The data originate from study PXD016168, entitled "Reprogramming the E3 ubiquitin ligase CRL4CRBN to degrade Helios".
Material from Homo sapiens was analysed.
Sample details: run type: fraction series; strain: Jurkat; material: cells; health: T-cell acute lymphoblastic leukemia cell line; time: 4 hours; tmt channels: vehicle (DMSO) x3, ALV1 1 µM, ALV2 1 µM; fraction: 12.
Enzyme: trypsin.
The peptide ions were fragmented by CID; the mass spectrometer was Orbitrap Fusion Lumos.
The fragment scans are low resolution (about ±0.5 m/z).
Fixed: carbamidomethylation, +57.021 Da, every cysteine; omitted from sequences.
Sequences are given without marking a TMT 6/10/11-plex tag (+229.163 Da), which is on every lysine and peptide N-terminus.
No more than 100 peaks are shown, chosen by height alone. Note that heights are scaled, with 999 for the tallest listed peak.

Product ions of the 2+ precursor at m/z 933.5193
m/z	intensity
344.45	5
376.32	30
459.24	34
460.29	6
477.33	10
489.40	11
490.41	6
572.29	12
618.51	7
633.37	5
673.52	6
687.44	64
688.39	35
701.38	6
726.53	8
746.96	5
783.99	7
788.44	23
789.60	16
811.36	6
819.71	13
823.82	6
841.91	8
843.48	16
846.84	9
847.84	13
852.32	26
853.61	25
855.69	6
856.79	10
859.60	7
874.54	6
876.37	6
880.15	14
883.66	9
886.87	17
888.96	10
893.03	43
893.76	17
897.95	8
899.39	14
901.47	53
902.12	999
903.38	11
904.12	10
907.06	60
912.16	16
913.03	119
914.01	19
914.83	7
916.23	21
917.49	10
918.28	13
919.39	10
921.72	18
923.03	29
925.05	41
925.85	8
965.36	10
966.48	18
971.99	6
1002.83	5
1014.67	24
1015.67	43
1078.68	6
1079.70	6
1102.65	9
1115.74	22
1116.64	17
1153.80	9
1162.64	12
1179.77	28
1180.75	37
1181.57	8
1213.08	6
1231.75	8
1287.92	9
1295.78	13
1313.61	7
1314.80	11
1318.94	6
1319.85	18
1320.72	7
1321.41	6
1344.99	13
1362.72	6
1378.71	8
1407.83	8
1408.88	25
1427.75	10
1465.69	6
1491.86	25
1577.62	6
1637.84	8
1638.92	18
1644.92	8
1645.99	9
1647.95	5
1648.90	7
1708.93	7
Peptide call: NDLDTLLSM(+15.99)EIK
Estimated confidence: 0.90
Close rivals: none found
PTMs: oxidation on M9
Share of listed intensity explained: 12%
Source protein: Engulfment and cell motility protein 1 (ELMO1, Q92556)
Taxon: Homo sapiens
Fragment matches: 376.32 y1 | 459.24 b2 | 460.29 b2 isotope | 687.44 b4 | 688.39 b4 isotope | 788.44 b5 | 901.47 b6 | 1014.67 b7 | 1179.77 y8